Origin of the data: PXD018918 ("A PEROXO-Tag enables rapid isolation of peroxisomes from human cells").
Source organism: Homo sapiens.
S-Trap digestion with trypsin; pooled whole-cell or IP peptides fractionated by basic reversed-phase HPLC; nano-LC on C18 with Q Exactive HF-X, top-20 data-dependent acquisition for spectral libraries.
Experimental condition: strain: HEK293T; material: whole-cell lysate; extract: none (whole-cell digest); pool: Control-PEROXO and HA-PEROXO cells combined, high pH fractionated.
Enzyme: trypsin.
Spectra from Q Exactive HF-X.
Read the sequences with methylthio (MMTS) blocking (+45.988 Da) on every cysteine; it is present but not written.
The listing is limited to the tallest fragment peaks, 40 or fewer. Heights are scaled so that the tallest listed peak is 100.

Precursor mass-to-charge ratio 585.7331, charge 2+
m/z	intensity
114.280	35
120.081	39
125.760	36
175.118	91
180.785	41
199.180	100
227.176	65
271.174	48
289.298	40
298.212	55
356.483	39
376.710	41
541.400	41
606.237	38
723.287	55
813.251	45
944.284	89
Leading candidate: IIMCPQCDR
Confidence: 90%
Modified residues: only the fixed ones; Formula: C45H79N13O13S5; Monoisotopic mass: 1169.4524 Da; Share of listed intensity explained: 44%; Bond coverage: 3 of 8; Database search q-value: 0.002; Precursor neutral mass: 1169.452 Da; Residues the ladder does not order: C4-D8
Fragment annotation:
- y1, 175.118
- y6, 813.251
- y7, 944.284
- b2, 227.176
- a2, 199.180